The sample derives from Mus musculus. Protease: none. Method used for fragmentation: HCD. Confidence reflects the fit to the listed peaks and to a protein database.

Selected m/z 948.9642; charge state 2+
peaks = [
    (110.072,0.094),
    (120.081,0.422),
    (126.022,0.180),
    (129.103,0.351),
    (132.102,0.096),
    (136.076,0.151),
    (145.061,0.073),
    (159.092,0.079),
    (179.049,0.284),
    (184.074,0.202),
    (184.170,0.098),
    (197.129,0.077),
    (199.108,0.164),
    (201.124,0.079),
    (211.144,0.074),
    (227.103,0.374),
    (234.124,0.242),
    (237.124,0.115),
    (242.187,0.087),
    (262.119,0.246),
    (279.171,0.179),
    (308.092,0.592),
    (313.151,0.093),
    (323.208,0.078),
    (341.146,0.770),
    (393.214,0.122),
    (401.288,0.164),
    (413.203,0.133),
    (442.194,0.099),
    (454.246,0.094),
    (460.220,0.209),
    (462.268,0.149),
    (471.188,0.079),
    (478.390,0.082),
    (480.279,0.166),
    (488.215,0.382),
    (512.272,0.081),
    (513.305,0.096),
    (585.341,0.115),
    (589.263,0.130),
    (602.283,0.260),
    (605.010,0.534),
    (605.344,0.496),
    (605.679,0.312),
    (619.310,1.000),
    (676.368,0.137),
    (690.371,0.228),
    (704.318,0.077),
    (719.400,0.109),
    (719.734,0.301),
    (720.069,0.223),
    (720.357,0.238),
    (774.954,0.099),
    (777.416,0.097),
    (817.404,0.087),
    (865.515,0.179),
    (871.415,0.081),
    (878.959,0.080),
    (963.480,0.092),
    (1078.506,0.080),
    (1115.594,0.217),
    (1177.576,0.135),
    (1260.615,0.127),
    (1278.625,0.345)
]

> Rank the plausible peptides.
GVLKDYTGEDVTPENFL
Confidence in the match: 99%

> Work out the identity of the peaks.
132.102  y1
279.171  y2
393.214  y3
619.310  y5
720.357  y6
513.305  b5
676.368  b6
777.416  b7
963.480  b9
1078.506  b10
1177.576  b11
1278.625  b12
602.283  y5-NH3
817.404  b8-NH3
1260.615  b12-H2O
129.103  a2
242.187  a3
341.146  PEN internal
413.203  DVTP internal
442.194  TPEN internal
488.215  PENF internal
120.081  F immonium
136.076  Y immonium

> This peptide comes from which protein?
Legumain (Lgmn, O89017), residues 100 to 116.

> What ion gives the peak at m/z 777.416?
m/z 777.416 is b7: the first 7 residues (GVLKDYT), charge 1+.

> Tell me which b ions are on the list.
b5, b6, b7, b9, b10, b11 and b12.